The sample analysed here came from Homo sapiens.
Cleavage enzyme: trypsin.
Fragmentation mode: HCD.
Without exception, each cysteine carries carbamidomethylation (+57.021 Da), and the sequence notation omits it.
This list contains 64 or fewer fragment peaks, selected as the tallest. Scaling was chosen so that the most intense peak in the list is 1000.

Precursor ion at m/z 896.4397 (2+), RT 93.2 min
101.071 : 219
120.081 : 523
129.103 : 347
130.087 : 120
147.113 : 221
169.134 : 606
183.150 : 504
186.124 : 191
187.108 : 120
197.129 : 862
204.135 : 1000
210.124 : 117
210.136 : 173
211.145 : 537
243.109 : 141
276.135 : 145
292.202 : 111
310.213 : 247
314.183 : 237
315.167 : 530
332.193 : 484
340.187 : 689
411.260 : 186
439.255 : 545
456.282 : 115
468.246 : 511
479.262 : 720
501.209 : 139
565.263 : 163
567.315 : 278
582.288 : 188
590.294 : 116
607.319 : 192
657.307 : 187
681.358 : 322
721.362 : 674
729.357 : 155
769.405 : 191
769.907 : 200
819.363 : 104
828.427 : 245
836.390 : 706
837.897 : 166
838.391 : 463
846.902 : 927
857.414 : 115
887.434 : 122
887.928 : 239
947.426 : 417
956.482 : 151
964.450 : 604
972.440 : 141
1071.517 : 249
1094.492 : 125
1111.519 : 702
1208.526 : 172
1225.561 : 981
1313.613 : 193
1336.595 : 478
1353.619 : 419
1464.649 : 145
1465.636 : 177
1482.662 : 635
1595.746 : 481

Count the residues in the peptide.
It contains 15 residues.

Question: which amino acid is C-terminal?
Lysine, K.

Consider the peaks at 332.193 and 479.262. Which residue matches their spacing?
Taking the difference yields 147.069, in agreement with phenylalanine (F), residue mass 147.068.

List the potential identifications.
VPLQ[+0.9840]QNFQDNQFQGK
Est. probability: 99%

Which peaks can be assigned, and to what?
imm. Q (101.07), imm. F (120.08), y1-H2O (129.10), y1-NH3 (130.09), y1 (147.11), a2 (169.13), PL-CO internal (183.15), y2-H2O (186.12), y2-NH3 (187.11), b2 (197.13), y2 (204.14), PL internal (211.15), QN internal (243.11), FQ internal (276.14), b3-H2O (292.20), b3 (310.21), y3-H2O (314.18), y3-NH3 (315.17), y3 (332.19), PLQ[+0.9840] internal (340.19), a4 (411.26), b4 (439.26), PLQ[+0.9840]Q internal (468.25), y4 (479.26), b5 (567.32), PLQ[+0.9840]QN internal (582.29), y5-NH3 (590.29), y5 (607.32), b6 (681.36), y6 (721.36), PLQ[+0.9840]QNF internal (729.36), y7-NH3 (819.36), b7 (828.43), y7 (836.39), y14-H2O++ (837.90), y14-NH3++ (838.39), y14++ (846.90), precursor-H2O++ (887.43), precursor-NH3++ (887.93), y8-NH3 (947.43), b8 (956.48), y8 (964.45), b9 (1071.52), y9-NH3 (1094.49), y9 (1111.52), y10-NH3 (1208.53), y10 (1225.56), b11 (1313.61), y11-NH3 (1336.60), y11 (1353.62), y12-H2O (1464.65), y12-NH3 (1465.64), y12 (1482.66), y13 (1595.75)